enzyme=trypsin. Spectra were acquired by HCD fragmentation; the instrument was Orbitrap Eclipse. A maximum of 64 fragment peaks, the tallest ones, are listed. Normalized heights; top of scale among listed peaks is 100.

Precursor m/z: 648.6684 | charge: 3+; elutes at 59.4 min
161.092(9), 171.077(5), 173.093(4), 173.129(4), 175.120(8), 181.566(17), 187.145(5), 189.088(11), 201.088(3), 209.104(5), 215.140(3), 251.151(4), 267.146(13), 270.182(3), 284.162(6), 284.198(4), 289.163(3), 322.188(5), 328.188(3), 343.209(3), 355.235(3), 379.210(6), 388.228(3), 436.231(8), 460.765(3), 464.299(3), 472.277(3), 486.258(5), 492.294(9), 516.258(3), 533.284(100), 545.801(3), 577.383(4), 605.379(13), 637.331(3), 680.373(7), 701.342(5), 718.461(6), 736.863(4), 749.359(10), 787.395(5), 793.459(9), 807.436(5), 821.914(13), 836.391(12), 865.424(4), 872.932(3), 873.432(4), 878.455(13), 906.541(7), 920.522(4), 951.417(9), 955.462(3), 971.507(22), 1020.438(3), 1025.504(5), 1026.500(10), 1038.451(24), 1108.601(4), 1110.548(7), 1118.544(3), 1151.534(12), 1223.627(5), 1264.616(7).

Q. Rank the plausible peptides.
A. STIK[Acetyl]AHLLSDSTDPFNR
How sure: high
Close rivals: -

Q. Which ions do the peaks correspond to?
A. 175.12 (y1); 289.16 (y2); 436.23 (y3); 533.28 (y4); 267.15 (y4++); 749.36 (y6); 836.39 (y7); 951.42 (y8); 1038.45 (y9); 1151.53 (y10); 1264.62 (y11); 701.34 (y12++); 736.86 (y13++); 821.91 (y14++); 878.46 (y15++); 189.09 (b2); 472.28 (b4); 680.37 (b6); 793.46 (b7); 906.54 (b8); 1108.60 (b10); 516.26 (y4-NH3); 1020.44 (y9-H2O); 171.08 (b2-H2O); 284.16 (b3-H2O); 388.23 (b7-H2O++); 545.80 (b10-H2O++); 161.09 (a2); 187.15 (int TI-CO); 209.10 (int AH); 215.14 (int TI); 251.15 (int HL); 284.20 (int IK[Acetyl]); 322.19 (int AHL); 355.24 (int IK[Acetyl]A); 379.21 (int K[Acetyl]AH); 492.29 (int IK[Acetyl]AH)

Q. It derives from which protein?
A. E4 ubiquitin-protein ligase UFD2 (UFD2, P54860), residues 910 to 926.

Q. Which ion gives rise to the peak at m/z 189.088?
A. m/z 189.088 is due to b2, that is, the first 2 residues (ST), charge 1+.

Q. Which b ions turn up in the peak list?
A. b2, b4, b6, b7, b8 and b10.